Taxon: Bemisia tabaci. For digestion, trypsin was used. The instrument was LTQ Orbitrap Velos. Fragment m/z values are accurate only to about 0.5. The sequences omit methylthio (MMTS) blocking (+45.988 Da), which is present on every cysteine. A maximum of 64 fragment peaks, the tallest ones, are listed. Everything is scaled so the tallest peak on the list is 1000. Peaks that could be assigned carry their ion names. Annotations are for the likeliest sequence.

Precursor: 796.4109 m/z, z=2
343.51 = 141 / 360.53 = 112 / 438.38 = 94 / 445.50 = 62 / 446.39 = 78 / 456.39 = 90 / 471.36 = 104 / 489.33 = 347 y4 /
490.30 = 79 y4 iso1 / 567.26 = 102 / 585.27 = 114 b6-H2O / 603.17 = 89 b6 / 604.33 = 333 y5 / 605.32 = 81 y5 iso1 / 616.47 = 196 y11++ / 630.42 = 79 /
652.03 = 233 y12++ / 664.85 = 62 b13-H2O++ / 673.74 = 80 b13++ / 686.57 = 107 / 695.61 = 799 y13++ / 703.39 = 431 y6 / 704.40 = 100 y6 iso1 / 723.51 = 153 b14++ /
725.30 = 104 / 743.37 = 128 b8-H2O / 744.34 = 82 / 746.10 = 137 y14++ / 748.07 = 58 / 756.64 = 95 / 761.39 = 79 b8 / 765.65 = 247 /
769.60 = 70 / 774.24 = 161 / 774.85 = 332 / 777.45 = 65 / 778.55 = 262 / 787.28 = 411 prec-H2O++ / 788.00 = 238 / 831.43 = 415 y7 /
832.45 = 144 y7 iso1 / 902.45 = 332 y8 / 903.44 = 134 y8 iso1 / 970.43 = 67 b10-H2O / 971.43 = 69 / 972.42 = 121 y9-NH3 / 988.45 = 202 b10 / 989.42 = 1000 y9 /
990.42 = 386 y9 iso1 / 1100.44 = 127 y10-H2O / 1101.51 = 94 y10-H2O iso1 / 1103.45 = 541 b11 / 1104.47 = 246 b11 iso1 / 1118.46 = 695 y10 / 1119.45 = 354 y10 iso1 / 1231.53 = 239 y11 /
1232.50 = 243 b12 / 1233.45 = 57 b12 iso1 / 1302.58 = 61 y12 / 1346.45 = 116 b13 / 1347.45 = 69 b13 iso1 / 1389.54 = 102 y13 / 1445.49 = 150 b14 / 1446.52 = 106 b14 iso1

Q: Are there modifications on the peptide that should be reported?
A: None to report.

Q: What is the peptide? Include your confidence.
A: TTSALESAKVDENVK [confident, 99%]